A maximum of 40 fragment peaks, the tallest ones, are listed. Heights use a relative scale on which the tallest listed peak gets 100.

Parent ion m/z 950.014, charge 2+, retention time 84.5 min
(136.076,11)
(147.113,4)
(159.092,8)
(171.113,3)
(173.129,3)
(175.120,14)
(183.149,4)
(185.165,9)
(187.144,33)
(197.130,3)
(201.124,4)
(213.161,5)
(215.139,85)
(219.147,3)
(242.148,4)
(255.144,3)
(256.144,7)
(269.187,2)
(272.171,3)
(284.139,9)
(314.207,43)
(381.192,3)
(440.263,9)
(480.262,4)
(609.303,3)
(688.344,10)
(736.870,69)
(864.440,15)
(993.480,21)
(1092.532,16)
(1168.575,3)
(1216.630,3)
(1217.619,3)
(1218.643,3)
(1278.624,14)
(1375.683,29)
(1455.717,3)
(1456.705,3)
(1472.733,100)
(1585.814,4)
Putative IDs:
#1 TLVLPPWVEYNFPAPR - 0.99
Mods: none | Molecular formula: C93H135N21O22 | Matched intensity: 90% | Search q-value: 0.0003 | From protein: GDP-fucose protein O-fucosyltransferase 1 (DPMN_165143, A0A9D4IW36) | Precursor neutral mass: 1898.013 Da | Residues the ladder does not order: T1-L2, W7-V8, Y10-F12, P13-A14
What each peak is: 136.08 -> imm. Y, 159.09 -> imm. W, 175.12 -> y1, 185.17 -> internal LV-CO, 187.14 -> a2, 197.13 -> b2-H2O, 213.16 -> internal LV, 215.14 -> b2, 255.14 -> y2-NH3, 256.14 -> internal PW-CO, 272.17 -> y2, 284.14 -> internal PW, 314.21 -> b3, 381.19 -> internal PPW, 440.26 -> y4, 480.26 -> internal PPWV, 609.30 -> internal PPWVE, 688.34 -> y11^2, 736.87 -> y12^2, 864.44 -> y7, 993.48 -> y8, 1278.62 -> y10, 1375.68 -> y11, 1455.72 -> y12-NH3, 1472.73 -> y12, 1585.81 -> y13

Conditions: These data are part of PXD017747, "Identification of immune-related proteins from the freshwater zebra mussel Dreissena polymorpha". Source organism: Dreissena polymorpha. The digesting enzyme was trypsin. The data come from Q Exactive HF.